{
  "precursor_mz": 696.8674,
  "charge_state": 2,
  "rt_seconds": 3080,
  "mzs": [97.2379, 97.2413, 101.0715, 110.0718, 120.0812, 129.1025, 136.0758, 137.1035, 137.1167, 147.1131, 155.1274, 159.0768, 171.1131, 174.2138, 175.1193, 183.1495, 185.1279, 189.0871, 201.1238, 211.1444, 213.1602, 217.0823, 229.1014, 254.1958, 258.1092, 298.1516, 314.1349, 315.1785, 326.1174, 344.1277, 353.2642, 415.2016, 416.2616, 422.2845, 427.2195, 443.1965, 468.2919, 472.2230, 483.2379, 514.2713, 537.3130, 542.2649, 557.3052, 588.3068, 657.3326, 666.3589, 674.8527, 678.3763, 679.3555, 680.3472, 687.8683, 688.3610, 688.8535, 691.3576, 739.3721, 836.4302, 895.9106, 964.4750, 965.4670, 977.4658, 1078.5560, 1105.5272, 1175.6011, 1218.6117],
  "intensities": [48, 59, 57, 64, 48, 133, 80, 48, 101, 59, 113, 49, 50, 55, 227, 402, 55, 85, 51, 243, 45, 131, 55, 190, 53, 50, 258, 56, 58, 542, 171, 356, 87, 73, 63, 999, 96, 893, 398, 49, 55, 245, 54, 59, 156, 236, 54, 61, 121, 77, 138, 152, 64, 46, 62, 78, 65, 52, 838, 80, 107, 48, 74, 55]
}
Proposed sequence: GTRLEQYEQIR (prob. 99%)
Modified residues: none
Mass error: +3.2 ppm
Matched intensity: 24%
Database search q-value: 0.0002
Source protein: Inositol-3-phosphate synthase (Inos, O97477)
Order not fixed by the main ion series: G1-T2, Q6-E8
Peak identities:
175.12 → y1
416.26 → y3
836.43 → y6
965.47 → y7
483.24 → y7++
1078.56 → y8
159.08 → b2
315.18 → b3
557.31 → b5
977.47 → b8
1105.53 → b9
1218.61 → b10
298.15 → b3-NH3
101.07 → immonium Q
136.08 → immonium Y

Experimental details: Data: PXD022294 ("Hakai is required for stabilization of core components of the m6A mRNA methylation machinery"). Sample origin: Drosophila melanogaster. Experimental condition: strain: S2R+; material: cells; silac mix: Hakai knockdown (heavy) vs lacZ control knockdown (light), forward. Proteins were digested with trypsin. Peptides were fragmented with HCD and the spectra were recorded on Q Exactive Plus.